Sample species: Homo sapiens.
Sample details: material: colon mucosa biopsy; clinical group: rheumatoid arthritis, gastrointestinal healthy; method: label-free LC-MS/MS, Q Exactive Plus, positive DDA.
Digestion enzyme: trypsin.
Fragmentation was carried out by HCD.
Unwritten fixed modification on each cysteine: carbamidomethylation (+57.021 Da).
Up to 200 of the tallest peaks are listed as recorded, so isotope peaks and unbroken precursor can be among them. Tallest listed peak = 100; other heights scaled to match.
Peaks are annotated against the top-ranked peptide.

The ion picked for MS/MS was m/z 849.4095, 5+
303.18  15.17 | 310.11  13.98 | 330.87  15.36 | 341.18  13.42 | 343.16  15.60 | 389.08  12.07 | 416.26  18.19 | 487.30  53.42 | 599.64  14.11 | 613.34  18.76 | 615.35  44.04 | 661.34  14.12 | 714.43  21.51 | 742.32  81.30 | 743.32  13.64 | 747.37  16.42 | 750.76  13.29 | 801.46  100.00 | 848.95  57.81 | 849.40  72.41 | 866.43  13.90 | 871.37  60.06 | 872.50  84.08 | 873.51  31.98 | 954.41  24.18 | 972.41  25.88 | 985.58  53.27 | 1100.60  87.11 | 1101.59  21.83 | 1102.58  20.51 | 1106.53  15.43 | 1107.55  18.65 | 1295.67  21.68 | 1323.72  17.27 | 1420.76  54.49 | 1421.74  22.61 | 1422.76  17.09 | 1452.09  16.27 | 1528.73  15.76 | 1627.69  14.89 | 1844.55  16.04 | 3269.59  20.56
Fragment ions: y2 +QR = 303.18 | y3 +L = 416.26 | y4 +A = 487.30 | y5 +Q = 615.35 | y6 +V = 714.43 | y7 +S = 801.46 | y8 +A = 872.50 | y9 +L = 985.58 | y10 +D = 1100.60 | y20 2+ = 1107.55 | b6 = 742.32 | b7 +E = 871.37 | b8 +T = 972.41 | b12 = 1528.73 | b8-H2O = 954.41 | int GHD = 310.11 | b6 iso1 = 743.32 | y8 iso1 = 873.51
Assignment: FHRDADETKEWIEEKNQALNTDNYGHDLASVQALQR with an M+1 precursor
Confidence: moderate
Next best: FHRDADETKEWIEEKN[Deamidated]QALNTDNYGHDLASVQALQR (very weak)
Protein's organism: Homo sapiens | Precursor neutral mass: 4242.011 Da (M+1 peak)